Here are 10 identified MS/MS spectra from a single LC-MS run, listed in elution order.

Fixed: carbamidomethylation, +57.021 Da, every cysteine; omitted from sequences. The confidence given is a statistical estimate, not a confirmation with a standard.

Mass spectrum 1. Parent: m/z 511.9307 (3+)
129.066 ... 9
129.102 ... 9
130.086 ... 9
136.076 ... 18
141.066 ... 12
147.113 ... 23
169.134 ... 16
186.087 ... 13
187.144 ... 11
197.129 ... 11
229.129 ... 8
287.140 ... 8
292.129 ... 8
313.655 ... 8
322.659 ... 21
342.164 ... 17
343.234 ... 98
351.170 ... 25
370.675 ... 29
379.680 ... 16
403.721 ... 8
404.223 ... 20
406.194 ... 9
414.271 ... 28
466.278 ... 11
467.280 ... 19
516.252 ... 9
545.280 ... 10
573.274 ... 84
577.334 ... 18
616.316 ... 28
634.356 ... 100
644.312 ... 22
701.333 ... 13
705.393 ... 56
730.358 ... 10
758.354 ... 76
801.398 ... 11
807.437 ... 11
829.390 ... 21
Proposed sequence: RASSGGGAGGAAGYAPVK 99%
Theoretical neutral mass: 1532.7696 Da; Precursor error: +0.5 ppm; Share of listed intensity explained: 89%; Source protein: Collagen alpha-2(VIII) chain (COL8A2, P25067)
Marked peaks:
129.066 ... 9 <GA internal>
129.102 ... 9 <y1-H2O>
130.086 ... 9 <y1-NH3>
136.076 ... 18 <imm Y>
141.066 ... 12 <?>
147.113 ... 23 <y1>
169.134 ... 16 <PV-CO internal>
186.087 ... 13 <GGA internal>
187.144 ... 11 <?>
197.129 ... 11 <PV internal>
229.129 ... 8 <?>
287.140 ... 8 <b7++>
292.129 ... 8 <AGY internal>
313.655 ... 8 <b8-H2O++>
322.659 ... 21 <b8++>
342.164 ... 17 <b9-H2O++>
343.234 ... 98 <y3>
351.170 ... 25 <b9++>
370.675 ... 29 <b10-H2O++>
379.680 ... 16 <b10++>
403.721 ... 8 <?>
404.223 ... 20 <?>
406.194 ... 9 <b11-H2O++>
414.271 ... 28 <y4>
466.278 ... 11 <?>
467.280 ... 19 <?>
516.252 ... 9 <b6>
545.280 ... 10 <a7>
573.274 ... 84 <b7>
577.334 ... 18 <y5>
616.316 ... 28 <a8>
634.356 ... 100 <y6>
644.312 ... 22 <b8>
701.333 ... 13 <b9>
705.393 ... 56 <y7>
730.358 ... 10 <a10>
758.354 ... 76 <b10>
801.398 ... 11 <a11>
807.437 ... 11 <?>
829.390 ... 21 <b11>

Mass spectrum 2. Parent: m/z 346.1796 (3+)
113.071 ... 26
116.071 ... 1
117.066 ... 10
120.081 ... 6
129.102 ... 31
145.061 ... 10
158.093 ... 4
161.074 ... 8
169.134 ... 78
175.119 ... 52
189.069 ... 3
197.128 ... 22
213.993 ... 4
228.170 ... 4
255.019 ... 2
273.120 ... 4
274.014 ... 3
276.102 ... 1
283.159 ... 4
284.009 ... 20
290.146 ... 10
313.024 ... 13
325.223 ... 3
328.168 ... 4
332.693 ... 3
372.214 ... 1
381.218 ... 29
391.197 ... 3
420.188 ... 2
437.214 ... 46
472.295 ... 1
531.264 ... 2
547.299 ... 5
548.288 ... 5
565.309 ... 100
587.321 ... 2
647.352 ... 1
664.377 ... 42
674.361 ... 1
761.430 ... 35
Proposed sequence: SGMPVKFDR 99%
Theoretical neutral mass: 1035.5172 Da; Precursor error: -0.2 ppm; Share of listed intensity explained: 83%; Source protein: Collagen alpha-2(VIII) chain (COL8A2, P25067)
Marked peaks:
113.071 ... 26 <?>
116.071 ... 1 <?>
117.066 ... 10 <a2>
120.081 ... 6 <imm F>
129.102 ... 31 <?>
145.061 ... 10 <b2>
158.093 ... 4 <y1-NH3>
161.074 ... 8 <GM-CO internal>
169.134 ... 78 <PV-CO internal>
175.119 ... 52 <y1>
189.069 ... 3 <GM internal>
197.128 ... 22 <PV internal>
213.993 ... 4 <?>
228.170 ... 4 <VK internal>
255.019 ... 2 <?>
273.120 ... 4 <y2-NH3>
274.014 ... 3 <?>
276.102 ... 1 <b3>
283.159 ... 4 <y4++>
284.009 ... 20 <?>
290.146 ... 10 <y2>
313.024 ... 13 <?>
325.223 ... 3 <PVK internal>
328.168 ... 4 <MPV internal>
332.693 ... 3 <y5++>
372.214 ... 1 <y6-H2O++>
381.218 ... 29 <y6++>
391.197 ... 3 <KFD internal>
420.188 ... 2 <y3-NH3>
437.214 ... 46 <y3>
472.295 ... 1 <PVKF internal>
531.264 ... 2 <?>
547.299 ... 5 <y4-H2O>
548.288 ... 5 <y4-NH3>
565.309 ... 100 <y4>
587.321 ... 2 <PVKFD internal>
647.352 ... 1 <y5-NH3>
664.377 ... 42 <y5>
674.361 ... 1 <?>
761.430 ... 35 <y6>

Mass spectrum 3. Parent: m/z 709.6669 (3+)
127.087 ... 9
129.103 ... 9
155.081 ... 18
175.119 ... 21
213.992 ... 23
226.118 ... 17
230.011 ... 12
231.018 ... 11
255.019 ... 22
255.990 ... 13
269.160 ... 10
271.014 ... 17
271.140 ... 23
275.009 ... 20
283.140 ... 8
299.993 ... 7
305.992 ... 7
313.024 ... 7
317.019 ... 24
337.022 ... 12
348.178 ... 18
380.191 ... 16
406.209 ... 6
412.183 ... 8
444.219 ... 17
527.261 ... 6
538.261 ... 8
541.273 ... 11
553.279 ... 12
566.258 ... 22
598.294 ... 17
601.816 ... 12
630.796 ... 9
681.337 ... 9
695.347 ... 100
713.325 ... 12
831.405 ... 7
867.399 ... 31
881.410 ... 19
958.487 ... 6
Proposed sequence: PGPPGFQGEPGPQGEPGPPGDR 99%
Theoretical neutral mass: 2125.9817 Da; Precursor error: -1.3 ppm; Share of listed intensity explained: 63%; Source protein: Collagen alpha-2(VIII) chain (COL8A2, P25067)
Marked peaks:
127.087 ... 9 <a2>
129.103 ... 9 <?>
155.081 ... 18 <b2>
175.119 ... 21 <y1>
213.992 ... 23 <?>
226.118 ... 17 <PQ internal>
230.011 ... 12 <?>
231.018 ... 11 <?>
255.019 ... 22 <?>
255.990 ... 13 <?>
269.160 ... 10 <?>
271.014 ... 17 <?>
271.140 ... 23 <y5++>
275.009 ... 20 <?>
283.140 ... 8 <GPQ internal>
299.993 ... 7 <?>
305.992 ... 7 <?>
313.024 ... 7 <?>
317.019 ... 24 <?>
337.022 ... 12 <?>
348.178 ... 18 <y7++>
380.191 ... 16 <PGPQ internal>
406.209 ... 6 <b5>
412.183 ... 8 <QGEP internal>
444.219 ... 17 <y4>
527.261 ... 6 <PPGFQ internal>
538.261 ... 8 <?>
541.273 ... 11 <y5>
553.279 ... 12 <b6>
566.258 ... 22 <PGPQGE internal>
598.294 ... 17 <y6>
601.816 ... 12 <?>
630.796 ... 9 <y13++>
681.337 ... 9 <b7>
695.347 ... 100 <y7>
713.325 ... 12 <?>
831.405 ... 7 <?>
867.399 ... 31 <b9>
881.410 ... 19 <y9>
958.487 ... 6 <?>

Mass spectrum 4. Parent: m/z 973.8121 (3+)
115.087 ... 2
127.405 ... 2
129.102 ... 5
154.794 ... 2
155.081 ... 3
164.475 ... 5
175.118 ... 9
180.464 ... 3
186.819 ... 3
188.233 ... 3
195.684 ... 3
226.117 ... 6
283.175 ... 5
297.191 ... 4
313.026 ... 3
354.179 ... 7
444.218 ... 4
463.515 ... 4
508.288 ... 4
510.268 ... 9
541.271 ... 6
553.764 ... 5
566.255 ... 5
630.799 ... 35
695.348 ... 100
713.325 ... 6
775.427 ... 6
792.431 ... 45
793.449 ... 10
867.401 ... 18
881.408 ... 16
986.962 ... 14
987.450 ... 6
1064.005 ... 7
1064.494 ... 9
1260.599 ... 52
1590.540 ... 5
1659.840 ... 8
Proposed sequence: PGKPGAQGVPGPPGFQGEPGPQGEPGPPGDR isolated at M+1 90%
Theoretical neutral mass: 2917.4107 Da; Share of listed intensity explained: 75%; Source protein: Collagen alpha-2(VIII) chain (COL8A2, P25067)
Marked peaks:
115.087 ... 2 <?>
127.405 ... 2 <?>
129.102 ... 5 <?>
154.794 ... 2 <?>
155.081 ... 3 <b2>
164.475 ... 5 <?>
175.118 ... 9 <y1>
180.464 ... 3 <?>
186.819 ... 3 <?>
188.233 ... 3 <?>
195.684 ... 3 <?>
226.117 ... 6 <PQ internal>
283.175 ... 5 <b3>
297.191 ... 4 <?>
313.026 ... 3 <?>
354.179 ... 7 <PGAQ internal>
444.218 ... 4 <y4>
463.515 ... 4 <?>
508.288 ... 4 <b6>
510.268 ... 9 <PGAQGV internal>
541.271 ... 6 <y5>
553.764 ... 5 <y11++>
566.255 ... 5 <PGPQGE internal>
630.799 ... 35 <y13++>
695.348 ... 100 <y7>
713.325 ... 6 <?>
775.427 ... 6 <?>
792.431 ... 45 <b9>
793.449 ... 10 <?>
867.401 ... 18 <?>
881.408 ... 16 <y9>
986.962 ... 14 <y20++>
987.450 ... 6 <?>
1064.005 ... 7 <y22++>
1064.494 ... 9 <?>
1260.599 ... 52 <y13>
1590.540 ... 5 <?>
1659.840 ... 8 <?>

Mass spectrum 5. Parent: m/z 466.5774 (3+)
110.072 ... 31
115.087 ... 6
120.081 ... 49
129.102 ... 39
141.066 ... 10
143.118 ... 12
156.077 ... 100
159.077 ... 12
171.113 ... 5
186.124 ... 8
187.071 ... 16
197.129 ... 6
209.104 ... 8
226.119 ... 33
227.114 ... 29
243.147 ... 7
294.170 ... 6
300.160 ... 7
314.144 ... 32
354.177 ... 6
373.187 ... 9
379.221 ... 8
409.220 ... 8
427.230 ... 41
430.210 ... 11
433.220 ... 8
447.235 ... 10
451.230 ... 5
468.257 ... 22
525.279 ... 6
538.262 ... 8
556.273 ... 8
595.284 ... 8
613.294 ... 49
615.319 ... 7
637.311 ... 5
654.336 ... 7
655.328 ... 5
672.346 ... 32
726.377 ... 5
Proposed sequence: GGKPQFGLGELSAH 99%
Theoretical neutral mass: 1396.7099 Da; Precursor error: +0.3 ppm; Share of listed intensity explained: 84%; Source protein: Collagen alpha-2(VIII) chain (COL8A2, P25067)
Marked peaks:
110.072 ... 31 <imm H>
115.087 ... 6 <?>
120.081 ... 49 <imm F>
129.102 ... 39 <?>
141.066 ... 10 <SA-H2O internal>
143.118 ... 12 <GL-CO internal>
156.077 ... 100 <y1>
159.077 ... 12 <SA internal>
171.113 ... 5 <GL internal>
186.124 ... 8 <GK internal>
187.071 ... 16 <GE internal>
197.129 ... 6 <?>
209.104 ... 8 <y2-H2O>
226.119 ... 33 <b3-NH3>
227.114 ... 29 <y2>
243.147 ... 7 <b3>
294.170 ... 6 <?>
300.160 ... 7 <?>
314.144 ... 32 <y3>
354.177 ... 6 <?>
373.187 ... 9 <PQF internal>
379.221 ... 8 <?>
409.220 ... 8 <y4-H2O>
427.230 ... 41 <y4>
430.210 ... 11 <PQFG internal>
433.220 ... 8 <?>
447.235 ... 10 <?>
451.230 ... 5 <b5-NH3>
468.257 ... 22 <b5>
525.279 ... 6 <?>
538.262 ... 8 <y5-H2O>
556.273 ... 8 <y5>
595.284 ... 8 <y6-H2O>
613.294 ... 49 <y6>
615.319 ... 7 <b6>
637.311 ... 5 <?>
654.336 ... 7 <b7-H2O>
655.328 ... 5 <?>
672.346 ... 32 <b7>
726.377 ... 5 <y7>

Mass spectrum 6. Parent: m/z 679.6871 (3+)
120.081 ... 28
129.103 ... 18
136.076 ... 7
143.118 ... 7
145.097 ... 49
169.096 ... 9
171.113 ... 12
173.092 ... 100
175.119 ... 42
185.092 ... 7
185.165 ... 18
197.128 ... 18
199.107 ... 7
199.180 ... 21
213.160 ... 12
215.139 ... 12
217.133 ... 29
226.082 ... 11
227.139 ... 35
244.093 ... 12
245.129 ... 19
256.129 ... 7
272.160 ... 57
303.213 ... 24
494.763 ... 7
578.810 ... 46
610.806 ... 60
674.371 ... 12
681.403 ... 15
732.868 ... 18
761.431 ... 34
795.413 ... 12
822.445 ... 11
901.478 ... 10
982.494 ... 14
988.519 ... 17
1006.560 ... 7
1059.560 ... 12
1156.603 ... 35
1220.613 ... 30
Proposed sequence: TAVLTSPFPASGM[Oxidation]PVKFDR 90%
Theoretical neutral mass: 2036.0401 Da; Precursor error: -0.3 ppm; Share of listed intensity explained: 75%; Source protein: Collagen alpha-2(VIII) chain (COL8A2, P25067)
Marked peaks:
120.081 ... 28 <imm F>
129.103 ... 18 <?>
136.076 ... 7 <?>
143.118 ... 7 <AV-CO internal>
145.097 ... 49 <a2>
169.096 ... 9 <PA internal>
171.113 ... 12 <AV internal>
173.092 ... 100 <b2>
175.119 ... 42 <y1>
185.092 ... 7 <SP internal>
185.165 ... 18 <VL-CO internal>
197.128 ... 18 <PV internal>
199.107 ... 7 <?>
199.180 ... 21 <?>
213.160 ... 12 <VL internal>
215.139 ... 12 <LT internal>
217.133 ... 29 <PF-CO internal>
226.082 ... 11 <?>
227.139 ... 35 <?>
244.093 ... 12 <?>
245.129 ... 19 <PF internal>
256.129 ... 7 <PAS internal>
272.160 ... 57 <b3>
303.213 ... 24 <?>
494.763 ... 7 <?>
578.810 ... 46 <y11-CH4SO++>
610.806 ... 60 <y11++>
674.371 ... 12 <?>
681.403 ... 15 <?>
732.868 ... 18 <y13++>
761.431 ... 34 <y6>
795.413 ... 12 <?>
822.445 ... 11 <?>
901.478 ... 10 <?>
982.494 ... 14 <?>
988.519 ... 17 <y9-CH4SO>
1006.560 ... 7 <?>
1059.560 ... 12 <y10-CH4SO>
1156.603 ... 35 <y11-CH4SO>
1220.613 ... 30 <y11>

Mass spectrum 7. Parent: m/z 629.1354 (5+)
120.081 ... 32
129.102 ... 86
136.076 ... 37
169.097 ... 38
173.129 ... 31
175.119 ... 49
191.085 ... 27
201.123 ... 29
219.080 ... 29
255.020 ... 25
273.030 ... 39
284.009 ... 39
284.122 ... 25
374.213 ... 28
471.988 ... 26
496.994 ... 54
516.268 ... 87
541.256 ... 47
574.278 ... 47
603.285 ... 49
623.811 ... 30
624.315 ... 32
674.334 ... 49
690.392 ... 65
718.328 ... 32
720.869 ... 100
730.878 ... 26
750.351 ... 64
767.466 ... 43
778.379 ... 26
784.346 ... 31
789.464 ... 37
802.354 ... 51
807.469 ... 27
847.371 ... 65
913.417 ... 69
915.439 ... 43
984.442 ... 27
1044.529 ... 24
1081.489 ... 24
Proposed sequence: ADSEKPSSIPTDKLLVITVATKESDGFHR 90%
Theoretical neutral mass: 3140.6354 Da; Precursor error: +1.7 ppm; Share of listed intensity explained: 34%; Source protein: Procollagen-lysine,2-oxoglutarate 5-dioxygenase 2 (PLOD2, O00469)
Marked peaks:
120.081 ... 32 <imm F>
129.102 ... 86 <?>
136.076 ... 37 <?>
169.097 ... 38 <?>
173.129 ... 31 <?>
175.119 ... 49 <y1>
191.085 ... 27 <?>
201.123 ... 29 <?>
219.080 ... 29 <?>
255.020 ... 25 <?>
273.030 ... 39 <?>
284.009 ... 39 <?>
284.122 ... 25 <?>
374.213 ... 28 <?>
471.988 ... 26 <?>
496.994 ... 54 <?>
516.268 ... 87 <y4>
541.256 ... 47 <?>
574.278 ... 47 <y10++>
603.285 ... 49 <?>
623.811 ... 30 <y11++>
624.315 ... 32 <y11++ isotope>
674.334 ... 49 <y12++>
690.392 ... 65 <?>
718.328 ... 32 <y6>
720.869 ... 100 <?>
730.878 ... 26 <y13++>
750.351 ... 64 <?>
767.466 ... 43 <?>
778.379 ... 26 <?>
784.346 ... 31 <b8-H2O>
789.464 ... 37 <?>
802.354 ... 51 <b8>
807.469 ... 27 <?>
847.371 ... 65 <y7>
913.417 ... 69 <?>
915.439 ... 43 <b9>
984.442 ... 27 <?>
1044.529 ... 24 <?>
1081.489 ... 24 <?>

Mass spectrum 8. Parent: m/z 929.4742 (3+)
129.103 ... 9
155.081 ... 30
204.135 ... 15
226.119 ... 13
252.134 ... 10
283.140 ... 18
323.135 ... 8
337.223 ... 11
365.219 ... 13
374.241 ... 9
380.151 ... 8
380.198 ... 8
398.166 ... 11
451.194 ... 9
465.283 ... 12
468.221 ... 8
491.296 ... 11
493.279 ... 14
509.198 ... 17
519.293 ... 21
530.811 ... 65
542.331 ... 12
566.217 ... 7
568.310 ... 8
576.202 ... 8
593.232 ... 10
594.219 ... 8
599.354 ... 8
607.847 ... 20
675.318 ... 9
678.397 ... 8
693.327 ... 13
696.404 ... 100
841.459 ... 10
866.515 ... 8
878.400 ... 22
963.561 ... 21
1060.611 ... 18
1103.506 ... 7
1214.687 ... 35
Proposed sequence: [Acetyl]-DNGVGQPGLPGAPGQGGAPGPPGLPGPAGLGK 90%
Theoretical neutral mass: 2785.4147 Da; Precursor error: -5.0 ppm; Share of listed intensity explained: 70%; Source protein: Collagen alpha-2(VIII) chain (COL8A2, P25067)
Marked peaks:
129.103 ... 9 <y1-H2O>
155.081 ... 30 <PG internal>
204.135 ... 15 <y2>
226.119 ... 13 <QP internal>
252.134 ... 10 <PGP internal>
283.140 ... 18 <GQP internal>
323.135 ... 8 <?>
337.223 ... 11 <?>
365.219 ... 13 <PGLP internal>
374.241 ... 9 <y4>
380.151 ... 8 <?>
380.198 ... 8 <?>
398.166 ... 11 <?>
451.194 ... 9 <?>
465.283 ... 12 <?>
468.221 ... 8 <PGQGGA internal>
491.296 ... 11 <?>
493.279 ... 14 <PGLPGA internal>
509.198 ... 17 <?>
519.293 ... 21 <PGPPGL internal>
530.811 ... 65 <y12++>
542.331 ... 12 <y6>
566.217 ... 7 <?>
568.310 ... 8 <?>
576.202 ... 8 <?>
593.232 ... 10 <?>
594.219 ... 8 <?>
599.354 ... 8 <y7>
607.847 ... 20 <y14++>
675.318 ... 9 <?>
678.397 ... 8 <?>
693.327 ... 13 <?>
696.404 ... 100 <y8>
841.459 ... 10 <y20++>
866.515 ... 8 <y10>
878.400 ... 22 <?>
963.561 ... 21 <y11>
1060.611 ... 18 <y12>
1103.506 ... 7 <?>
1214.687 ... 35 <y14>

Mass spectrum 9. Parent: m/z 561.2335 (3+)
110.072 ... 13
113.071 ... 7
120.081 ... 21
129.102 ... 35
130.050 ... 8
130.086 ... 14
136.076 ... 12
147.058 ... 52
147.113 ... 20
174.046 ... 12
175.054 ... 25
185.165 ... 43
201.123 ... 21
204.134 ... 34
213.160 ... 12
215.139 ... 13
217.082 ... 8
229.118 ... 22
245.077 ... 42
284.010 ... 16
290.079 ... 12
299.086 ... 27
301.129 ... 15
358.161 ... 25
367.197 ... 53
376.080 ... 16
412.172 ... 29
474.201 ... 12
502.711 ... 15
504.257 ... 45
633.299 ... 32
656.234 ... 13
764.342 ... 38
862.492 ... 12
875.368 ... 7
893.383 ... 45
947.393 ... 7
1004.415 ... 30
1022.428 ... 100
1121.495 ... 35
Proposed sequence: [Carbamyl]-CDELVEEMEHYGK 99%
Theoretical neutral mass: 1680.6760 Da; Precursor error: +1.6 ppm; Share of listed intensity explained: 72%; Source protein: Procollagen-lysine,2-oxoglutarate 5-dioxygenase 2 (PLOD2, O00469)
Marked peaks:
110.072 ... 13 <imm H>
113.071 ... 7 <?>
120.081 ... 21 <?>
129.102 ... 35 <y1-H2O>
130.050 ... 8 <?>
130.086 ... 14 <y1-NH3>
136.076 ... 12 <imm Y>
147.058 ... 52 <?>
147.113 ... 20 <y1>
174.046 ... 12 <?>
175.054 ... 25 <?>
185.165 ... 43 <LV-CO internal>
201.123 ... 21 <VE-CO internal>
204.134 ... 34 <y2>
213.160 ... 12 <LV internal>
215.139 ... 13 <?>
217.082 ... 8 <DE-CO internal>
229.118 ... 22 <VE internal>
245.077 ... 42 <DE internal>
284.010 ... 16 <?>
290.079 ... 12 <?>
299.086 ... 27 <?>
301.129 ... 15 <HY internal>
358.161 ... 25 <DEL internal>
367.197 ... 53 <y3>
376.080 ... 16 <?>
412.172 ... 29 <?>
474.201 ... 12 <?>
502.711 ... 15 <y8-H2O++>
504.257 ... 45 <y4>
633.299 ... 32 <y5>
656.234 ... 13 <?>
764.342 ... 38 <y6>
862.492 ... 12 <?>
875.368 ... 7 <y7-H2O>
893.383 ... 45 <y7>
947.393 ... 7 <?>
1004.415 ... 30 <y8-H2O>
1022.428 ... 100 <y8>
1121.495 ... 35 <y9>

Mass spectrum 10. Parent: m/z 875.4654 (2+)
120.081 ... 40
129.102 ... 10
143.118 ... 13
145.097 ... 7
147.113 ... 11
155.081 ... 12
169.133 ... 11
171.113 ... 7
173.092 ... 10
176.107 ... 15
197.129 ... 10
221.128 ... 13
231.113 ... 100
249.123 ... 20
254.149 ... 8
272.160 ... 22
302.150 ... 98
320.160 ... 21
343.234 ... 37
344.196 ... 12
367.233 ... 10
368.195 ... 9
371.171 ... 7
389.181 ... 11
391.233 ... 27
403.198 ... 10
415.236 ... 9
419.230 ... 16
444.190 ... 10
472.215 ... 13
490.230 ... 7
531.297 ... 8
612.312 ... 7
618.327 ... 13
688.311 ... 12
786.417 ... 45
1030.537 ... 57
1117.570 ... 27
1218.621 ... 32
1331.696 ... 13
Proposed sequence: FTAVLTSPFPASGMPVK 99%
Theoretical neutral mass: 1748.9171 Da; Precursor error: -0.5 ppm; Share of listed intensity explained: 86%; Source protein: Collagen alpha-2(VIII) chain (COL8A2, P25067)
Marked peaks:
120.081 ... 40 <imm F>
129.102 ... 10 <y1-H2O>
143.118 ... 13 <AV-CO internal>
145.097 ... 7 <TA-CO internal>
147.113 ... 11 <y1>
155.081 ... 12 <TA-H2O internal>
169.133 ... 11 <PV-CO internal>
171.113 ... 7 <AV internal>
173.092 ... 10 <TA internal>
176.107 ... 15 <?>
197.129 ... 10 <PV internal>
221.128 ... 13 <a2>
231.113 ... 100 <b2-H2O>
249.123 ... 20 <b2>
254.149 ... 8 <TAV-H2O internal>
272.160 ... 22 <TAV internal>
302.150 ... 98 <b3-H2O>
320.160 ... 21 <b3>
343.234 ... 37 <y3>
344.196 ... 12 <?>
367.233 ... 10 <?>
368.195 ... 9 <?>
371.171 ... 7 <?>
389.181 ... 11 <?>
391.233 ... 27 <a4>
403.198 ... 10 <FPAS internal>
415.236 ... 9 <?>
419.230 ... 16 <b4>
444.190 ... 10 <PASGM internal>
472.215 ... 13 <?>
490.230 ... 7 <?>
531.297 ... 8 <y5>
612.312 ... 7 <?>
618.327 ... 13 <y6>
688.311 ... 12 <?>
786.417 ... 45 <y8>
1030.537 ... 57 <y10>
1117.570 ... 27 <y11>
1218.621 ... 32 <y12>
1331.696 ... 13 <y13>

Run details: Sample organism: Homo sapiens. Precursor fragmentation: HCD.